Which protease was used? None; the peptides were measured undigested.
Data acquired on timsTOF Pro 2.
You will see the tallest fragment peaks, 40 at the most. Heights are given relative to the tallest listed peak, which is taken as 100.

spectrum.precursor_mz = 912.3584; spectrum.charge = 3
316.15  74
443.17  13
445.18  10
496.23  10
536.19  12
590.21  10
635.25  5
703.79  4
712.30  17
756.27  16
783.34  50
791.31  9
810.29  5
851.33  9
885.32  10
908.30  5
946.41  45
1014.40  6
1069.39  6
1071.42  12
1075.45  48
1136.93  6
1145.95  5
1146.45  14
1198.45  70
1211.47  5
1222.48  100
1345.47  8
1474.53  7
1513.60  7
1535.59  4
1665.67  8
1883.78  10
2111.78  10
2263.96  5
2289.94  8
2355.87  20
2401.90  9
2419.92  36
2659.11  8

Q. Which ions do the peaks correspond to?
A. 316.15 = y3 +PEA, 445.18 = y4 +E, 851.33 = y7 +QDY, 1014.40 = y8 +Y, 1071.42 = y9 +G, 1513.60 = y13, 496.23 = b5, 712.30 = b7 +SE, 783.34 = b8 +A, 946.41 = b9 +Y, 1075.45 = b10 +E, 1222.48 = b11 +M[Oxidation], 1535.59 = b14 +PSE, 2419.92 = b21, 2401.90 = b21-H2O, 443.17 = PSEE internal, 536.19 = QDYE internal, 635.25 = PSSEAY internal

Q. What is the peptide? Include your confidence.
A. PVDPSSEAYEM[Oxidation]PSEEGYQDYEPEA
Probability: 99%

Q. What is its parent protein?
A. Alpha-synuclein (Snca, P37377), residues 117 to 140.